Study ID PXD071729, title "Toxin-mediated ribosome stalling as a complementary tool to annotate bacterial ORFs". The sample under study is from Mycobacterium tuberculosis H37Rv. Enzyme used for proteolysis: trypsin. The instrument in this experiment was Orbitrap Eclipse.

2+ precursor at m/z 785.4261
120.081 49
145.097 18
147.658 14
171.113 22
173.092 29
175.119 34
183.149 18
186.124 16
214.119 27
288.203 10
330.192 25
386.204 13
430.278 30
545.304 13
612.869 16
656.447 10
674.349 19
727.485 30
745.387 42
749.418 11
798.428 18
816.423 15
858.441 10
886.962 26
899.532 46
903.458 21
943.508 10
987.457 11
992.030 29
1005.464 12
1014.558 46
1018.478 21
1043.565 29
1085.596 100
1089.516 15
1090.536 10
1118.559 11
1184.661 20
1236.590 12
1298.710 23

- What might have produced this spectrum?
  TAVNVADGDAALALLR
Confidence: fairly high, 90%

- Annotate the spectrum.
  145.097 = a2+ | 171.113 = int(AV) | 173.092 = b2+ | 175.119 = y1+ | 186.124 = int(VN-CO) | 214.119 = int(VN) | 288.203 = y2+ | 386.204 = b4+ | 656.447 = y6+ | 727.485 = y7+ | 899.532 = y9+ | 1014.558 = y10+ | 1085.596 = y11+ | 1184.661 = y12+ | 1298.710 = y13+

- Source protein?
  UDP-N-acetylmuramoyl-tripeptide--D-alanyl-D-alanine ligase (murF, P9WJL1), residues 458 to 473.

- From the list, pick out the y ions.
  y1, y2, y6, y7, y9, y10, y11, y12 and y13.